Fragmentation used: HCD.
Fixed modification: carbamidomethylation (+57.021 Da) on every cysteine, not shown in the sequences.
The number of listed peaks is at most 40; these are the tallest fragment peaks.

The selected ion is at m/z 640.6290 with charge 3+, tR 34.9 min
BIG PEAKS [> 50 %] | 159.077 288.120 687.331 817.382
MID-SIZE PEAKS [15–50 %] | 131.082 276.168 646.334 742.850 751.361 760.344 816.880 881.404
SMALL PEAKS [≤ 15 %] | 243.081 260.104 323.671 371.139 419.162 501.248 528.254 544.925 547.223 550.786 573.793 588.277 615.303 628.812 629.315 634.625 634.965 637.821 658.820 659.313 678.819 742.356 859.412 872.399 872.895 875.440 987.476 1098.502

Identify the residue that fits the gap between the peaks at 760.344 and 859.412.
The gap amounts to 99.068; the matching residue is valine (V) at residue mass 99.068.

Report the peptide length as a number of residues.
Length: 17 residues.

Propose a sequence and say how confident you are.
SAEMQGSELQVTMHDTR
Reliability: secure, 99%

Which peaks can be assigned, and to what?
a2 131.082 | b2 159.077 | y2 276.168 | b3 288.120 | b4 419.162 | y4 528.254 | y14^3 544.925 | b5 547.223 | y9^2 550.786 | y10^2 615.303 | precursor-H2O^3 634.625 | precursor-H2O^3 13C 634.965 | y11^2 658.820 | y12-NH3^2 678.819 | y12^2 687.331 | y13-H2O^2 742.356 | y13-NH3^2 742.850 | y13^2 751.361 | y6 760.344 | y14^2 816.880 | y14^2 13C 817.382 | y7 859.412 | y15-H2O^2 872.399 | y15-NH3^2 872.895 | y15^2 881.404 | y8 987.476